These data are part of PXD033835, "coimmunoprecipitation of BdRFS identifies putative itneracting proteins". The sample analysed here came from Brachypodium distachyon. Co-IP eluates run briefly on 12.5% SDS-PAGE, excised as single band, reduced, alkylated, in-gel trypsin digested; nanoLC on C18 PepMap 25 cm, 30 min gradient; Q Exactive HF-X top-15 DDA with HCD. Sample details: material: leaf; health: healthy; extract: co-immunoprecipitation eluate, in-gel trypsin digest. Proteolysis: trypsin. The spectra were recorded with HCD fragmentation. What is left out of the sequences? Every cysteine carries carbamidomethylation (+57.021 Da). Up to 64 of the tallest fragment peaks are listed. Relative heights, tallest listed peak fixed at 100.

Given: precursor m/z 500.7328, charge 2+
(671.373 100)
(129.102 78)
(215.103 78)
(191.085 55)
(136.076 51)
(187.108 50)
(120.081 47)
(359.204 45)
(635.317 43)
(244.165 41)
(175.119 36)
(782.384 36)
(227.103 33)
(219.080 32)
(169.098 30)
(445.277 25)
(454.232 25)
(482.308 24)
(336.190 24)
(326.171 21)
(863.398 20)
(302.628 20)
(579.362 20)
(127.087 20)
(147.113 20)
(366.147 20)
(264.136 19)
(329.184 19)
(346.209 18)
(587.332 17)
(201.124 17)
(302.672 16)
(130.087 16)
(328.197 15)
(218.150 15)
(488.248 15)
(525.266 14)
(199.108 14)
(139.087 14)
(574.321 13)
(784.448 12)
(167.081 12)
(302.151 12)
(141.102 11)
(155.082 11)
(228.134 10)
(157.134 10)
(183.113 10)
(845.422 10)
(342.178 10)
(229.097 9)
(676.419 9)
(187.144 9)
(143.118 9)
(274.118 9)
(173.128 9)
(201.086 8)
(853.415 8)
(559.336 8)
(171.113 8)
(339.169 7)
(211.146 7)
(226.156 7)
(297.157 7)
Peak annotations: 120.08 is immonium F; 155.08 is b2-CH4SO; 175.12 is y1; 191.09 is a2; 219.08 is b2; 302.15 is b3-CH4SO; 342.18 is y3-NH3; 359.20 is y3; 366.15 is b3; 488.25 is y4; 635.32 is y5; 782.38 is y6; 853.42 is y7
Likeliest peptide: M(+15.99)AFFEPSR [almost certain]
Elemental formula: C45H65N11O13S
Theoretical neutral mass: 999.4484 Da
Explained intensity: 26%
Bond coverage: 6 of 7
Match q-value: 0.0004
Source protein: sulfate adenylyltransferase (BRADI_5g01950v3, I1IVU3)
Organism: Brachypodium distachyon
Residues whose order the peaks leave open: P6-S7